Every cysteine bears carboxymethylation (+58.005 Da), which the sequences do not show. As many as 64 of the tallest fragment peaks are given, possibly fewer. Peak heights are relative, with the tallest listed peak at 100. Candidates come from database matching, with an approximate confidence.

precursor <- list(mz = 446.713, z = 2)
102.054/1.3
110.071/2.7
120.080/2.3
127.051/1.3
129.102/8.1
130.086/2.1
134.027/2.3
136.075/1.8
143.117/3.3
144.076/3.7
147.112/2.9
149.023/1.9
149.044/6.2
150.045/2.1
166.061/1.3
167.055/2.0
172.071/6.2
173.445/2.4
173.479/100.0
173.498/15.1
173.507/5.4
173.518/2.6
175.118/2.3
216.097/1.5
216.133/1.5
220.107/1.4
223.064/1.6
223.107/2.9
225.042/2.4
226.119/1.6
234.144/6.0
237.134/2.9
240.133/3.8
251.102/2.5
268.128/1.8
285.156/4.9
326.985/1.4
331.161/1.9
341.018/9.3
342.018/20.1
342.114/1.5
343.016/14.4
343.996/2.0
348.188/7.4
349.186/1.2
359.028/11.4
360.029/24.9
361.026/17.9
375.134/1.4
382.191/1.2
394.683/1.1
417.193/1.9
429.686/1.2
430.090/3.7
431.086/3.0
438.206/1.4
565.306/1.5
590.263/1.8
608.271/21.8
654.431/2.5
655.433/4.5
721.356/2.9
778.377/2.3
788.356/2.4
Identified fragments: 129.102 [y(1)-H2O]; 130.086 [y(1)-NH3]; 144.076 [a(2)]; 147.112 [y(1)]; 172.071 [b(2)]; 216.133 [y(2)-H2O]; 234.144 [y(2)]; 268.128 [b(3)-NH3]; 285.156 [b(3)]; 331.161 [y(3)-NH3]; 348.188 [y(3)]; 590.263 [y(5)-H2O]; 608.271 [y(5)]; 721.356 [y(6)]; 778.377 [y(7)]
ID: NGLCVNSK (0.99)
PTMs: only the fixed ones | Formula: C35H61N11O14S | Calculated monoisotopic mass: 891.4120 Da | Share of listed intensity explained: 20% | Cleavages seen: 6 of 7 | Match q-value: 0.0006 | Residues whose order the peaks leave open: C4-V5

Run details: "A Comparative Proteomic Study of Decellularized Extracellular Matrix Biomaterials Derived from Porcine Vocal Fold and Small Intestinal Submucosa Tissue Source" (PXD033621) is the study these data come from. Sample organism: Sus scrofa. Recorded for this sample: material: small intestinal submucosa; treatment: decellularized (commercial). Protein digestion was performed with trypsin. The experiment used Orbitrap Fusion as its mass spectrometer.